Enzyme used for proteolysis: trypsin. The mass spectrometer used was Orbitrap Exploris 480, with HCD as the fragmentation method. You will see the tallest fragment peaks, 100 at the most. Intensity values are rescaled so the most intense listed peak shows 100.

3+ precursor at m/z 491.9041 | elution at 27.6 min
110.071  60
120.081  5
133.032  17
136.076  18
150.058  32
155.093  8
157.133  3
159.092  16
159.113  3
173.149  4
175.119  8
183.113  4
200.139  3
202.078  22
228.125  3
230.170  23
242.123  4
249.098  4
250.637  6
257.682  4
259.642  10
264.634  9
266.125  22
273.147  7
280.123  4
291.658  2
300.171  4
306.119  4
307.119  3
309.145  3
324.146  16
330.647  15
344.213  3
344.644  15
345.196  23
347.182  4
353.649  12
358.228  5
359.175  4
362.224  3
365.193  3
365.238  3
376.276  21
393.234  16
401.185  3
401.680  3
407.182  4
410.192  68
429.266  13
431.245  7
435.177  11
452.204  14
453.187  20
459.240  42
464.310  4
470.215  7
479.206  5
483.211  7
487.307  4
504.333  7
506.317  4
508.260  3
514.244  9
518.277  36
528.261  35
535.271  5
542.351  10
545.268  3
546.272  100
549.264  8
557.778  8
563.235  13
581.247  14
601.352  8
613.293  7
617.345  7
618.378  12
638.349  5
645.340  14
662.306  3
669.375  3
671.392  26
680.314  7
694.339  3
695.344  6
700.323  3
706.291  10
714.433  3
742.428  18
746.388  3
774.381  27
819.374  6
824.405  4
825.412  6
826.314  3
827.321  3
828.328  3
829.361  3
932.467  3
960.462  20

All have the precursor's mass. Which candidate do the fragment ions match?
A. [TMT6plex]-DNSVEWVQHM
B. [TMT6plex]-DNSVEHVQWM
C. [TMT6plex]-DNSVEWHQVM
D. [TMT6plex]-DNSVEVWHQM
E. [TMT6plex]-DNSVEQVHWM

Candidate C.

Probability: 0.99
Explained peaks: H immonium = 110.071, y1 = 150.058, W immonium = 159.092, cleaved tag = 230.170, b1 = 345.196, y3-H2O = 359.175, internal-HQV = 365.193, a2 = 431.245, internal-EWH-H2O = 435.177, internal-WHQ = 452.204, internal-EWH = 453.187, b2 = 459.240, y4 = 514.244, a3 = 518.277, b3-H2O = 528.261, b3 = 546.272, b7^2+ = 549.264, internal-EWHQ = 581.247, b8^2+ = 613.293, a4 = 617.345, b4 = 645.340, y5 = 700.323, a5 = 746.388, b5 = 774.381, y6 = 829.361, a6 = 932.467, b6 = 960.462